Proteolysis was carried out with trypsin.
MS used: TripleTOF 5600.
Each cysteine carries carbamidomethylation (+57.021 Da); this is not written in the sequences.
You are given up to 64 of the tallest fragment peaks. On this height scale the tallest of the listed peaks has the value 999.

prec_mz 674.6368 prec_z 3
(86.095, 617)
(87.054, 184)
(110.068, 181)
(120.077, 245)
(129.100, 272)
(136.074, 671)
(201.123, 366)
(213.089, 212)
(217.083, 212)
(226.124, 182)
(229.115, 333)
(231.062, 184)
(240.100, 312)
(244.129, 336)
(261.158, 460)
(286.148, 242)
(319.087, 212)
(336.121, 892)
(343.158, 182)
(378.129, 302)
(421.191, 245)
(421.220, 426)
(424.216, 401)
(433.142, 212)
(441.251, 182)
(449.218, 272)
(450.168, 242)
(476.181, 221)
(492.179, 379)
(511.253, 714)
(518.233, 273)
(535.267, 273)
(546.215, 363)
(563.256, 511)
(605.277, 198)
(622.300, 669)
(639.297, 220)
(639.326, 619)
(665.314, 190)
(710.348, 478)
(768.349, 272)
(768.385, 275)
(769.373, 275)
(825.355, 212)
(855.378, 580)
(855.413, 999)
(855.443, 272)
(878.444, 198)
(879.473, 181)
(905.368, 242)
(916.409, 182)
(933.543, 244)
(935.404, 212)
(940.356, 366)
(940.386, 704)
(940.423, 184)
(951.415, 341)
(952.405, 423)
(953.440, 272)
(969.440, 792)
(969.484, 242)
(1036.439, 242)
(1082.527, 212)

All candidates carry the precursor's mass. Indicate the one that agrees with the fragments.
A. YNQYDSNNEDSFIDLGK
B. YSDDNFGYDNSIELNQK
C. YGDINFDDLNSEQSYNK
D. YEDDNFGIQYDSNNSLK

Answer: C

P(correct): 99%
Fragment annotation: L/I immonium 86.095; Y immonium 136.074; y2-NH3 244.129; y2 261.158; b3 336.121; internal FDD 378.129; y3 424.216; y4 511.253; b5-NH3 546.215; b5 563.256; y5 639.297; y6 768.349; b7 825.355; y7 855.378; b8 940.356; y8-H2O 951.415; y8-NH3 952.405; y8 969.440; b9-NH3 1036.439; y9 1082.527